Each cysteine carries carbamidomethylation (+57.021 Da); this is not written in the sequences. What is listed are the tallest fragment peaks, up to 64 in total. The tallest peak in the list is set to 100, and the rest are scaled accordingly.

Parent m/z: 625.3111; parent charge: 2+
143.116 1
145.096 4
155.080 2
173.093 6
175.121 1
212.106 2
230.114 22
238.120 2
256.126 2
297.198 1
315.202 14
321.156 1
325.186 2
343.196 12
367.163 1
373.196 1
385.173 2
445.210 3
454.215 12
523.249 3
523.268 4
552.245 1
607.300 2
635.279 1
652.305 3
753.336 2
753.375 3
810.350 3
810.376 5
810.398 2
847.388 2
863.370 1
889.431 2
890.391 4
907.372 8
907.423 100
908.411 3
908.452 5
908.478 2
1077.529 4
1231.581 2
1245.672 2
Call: TAGLPGTEGQYR
How sure: 0.99
Alternatives: none found
Mods: none
Elemental formula: C53H84N16O19
Precursor mass error: -1.8 ppm
Explained intensity: 81%
Cleavages seen: 7 of 11
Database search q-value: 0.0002
Peak annotations:
| m/z | ion |
|---|---|
| 145.096 | a2 |
| 155.080 | b2-H2O |
| 173.093 | b2 |
| 175.121 | y1 |
| 212.106 | b3-H2O |
| 230.114 | b3 |
| 315.202 | a4 |
| 321.156 | y2-NH3 |
| 325.186 | b4-H2O |
| 343.196 | b4 |
| 385.173 | int PGTE |
| 445.210 | y8-H2O++ |
| 454.215 | y8++ |
| 523.268 | y4 |
| 635.279 | y5-NH3 |
| 652.305 | y5 |
| 810.376 | y7 |
| 889.431 | y8-H2O |
| 890.391 | y8-NH3 |
| 907.423 | y8 |
| 1077.529 | y10 |

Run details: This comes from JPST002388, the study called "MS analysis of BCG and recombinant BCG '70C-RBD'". Experimental condition: organism: Mycobacterium bovis BCG; medium: Sauton medium; extract: SDS-PAGE gel band, in-gel trypsin digest. Proteins were digested with trypsin. The mass spectrometer used for acquisition was TripleTOF 5600.